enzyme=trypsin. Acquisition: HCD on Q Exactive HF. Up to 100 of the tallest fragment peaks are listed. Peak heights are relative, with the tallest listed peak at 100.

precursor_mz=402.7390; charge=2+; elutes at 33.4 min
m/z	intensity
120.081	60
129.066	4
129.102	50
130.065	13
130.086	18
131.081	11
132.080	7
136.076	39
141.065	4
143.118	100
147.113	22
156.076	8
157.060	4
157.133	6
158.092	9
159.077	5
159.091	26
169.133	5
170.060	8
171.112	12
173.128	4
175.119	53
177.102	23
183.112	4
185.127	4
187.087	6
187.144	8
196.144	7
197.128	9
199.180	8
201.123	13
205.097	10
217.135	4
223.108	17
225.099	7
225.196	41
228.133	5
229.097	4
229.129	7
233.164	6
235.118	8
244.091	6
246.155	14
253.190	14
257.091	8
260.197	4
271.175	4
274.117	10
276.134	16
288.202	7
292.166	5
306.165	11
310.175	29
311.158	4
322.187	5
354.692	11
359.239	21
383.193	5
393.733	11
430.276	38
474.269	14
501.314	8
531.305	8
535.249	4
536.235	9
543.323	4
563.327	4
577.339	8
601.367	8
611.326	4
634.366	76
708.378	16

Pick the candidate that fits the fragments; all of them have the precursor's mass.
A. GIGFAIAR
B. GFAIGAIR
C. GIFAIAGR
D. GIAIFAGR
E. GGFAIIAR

Result: A, GIGFAIAR. Count the b and y ions that match: 8 for A, 5 for B, 3 for C, 4 for D and 3 for E.

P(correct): 99%
Assignments: immonium F 120.081, a2 143.118, y1-NH3 158.092, b2 171.112, y1 175.119, b3 228.133, y2-NH3 229.129, y2 246.155, int(GFA) 276.134, y3 359.239, prec-H2O++ 393.733, y4 430.276, y5 577.339, y6 634.366